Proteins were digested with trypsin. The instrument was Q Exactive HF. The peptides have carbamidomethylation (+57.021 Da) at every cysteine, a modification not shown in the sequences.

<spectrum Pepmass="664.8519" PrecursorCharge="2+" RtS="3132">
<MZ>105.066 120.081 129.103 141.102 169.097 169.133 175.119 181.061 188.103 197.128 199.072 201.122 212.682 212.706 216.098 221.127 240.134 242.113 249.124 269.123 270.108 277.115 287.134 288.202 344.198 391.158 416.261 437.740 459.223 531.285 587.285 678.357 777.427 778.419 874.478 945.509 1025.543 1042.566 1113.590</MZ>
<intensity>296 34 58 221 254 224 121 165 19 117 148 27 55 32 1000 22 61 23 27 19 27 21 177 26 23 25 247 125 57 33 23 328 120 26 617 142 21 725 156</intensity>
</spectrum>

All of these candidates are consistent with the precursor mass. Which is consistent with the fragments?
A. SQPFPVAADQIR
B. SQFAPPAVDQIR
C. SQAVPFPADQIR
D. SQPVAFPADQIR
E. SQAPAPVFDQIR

E, that is, SQAPAPVFDQIR.

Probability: 0.99
Identified fragments: b2 216.098, y9 1042.566, y7 874.478, y5 678.357, AP internal 169.097, y3 416.261, PV-CO internal 169.133, AP-CO internal 141.102, b3 287.134, y10 1113.590, b2-NH3 199.072, y8 945.509, y7++ 437.740, y1 175.119, y6 777.427, PV internal 197.128, APA internal 240.134, PVFD internal 459.223, imm F 120.081, y4 531.285, b3-NH3 270.108, y2 288.202, FDQ internal 391.158, PVFDQ internal 587.285, PVF internal 344.198, y9-NH3 1025.543, a2 188.103, b3-H2O 269.123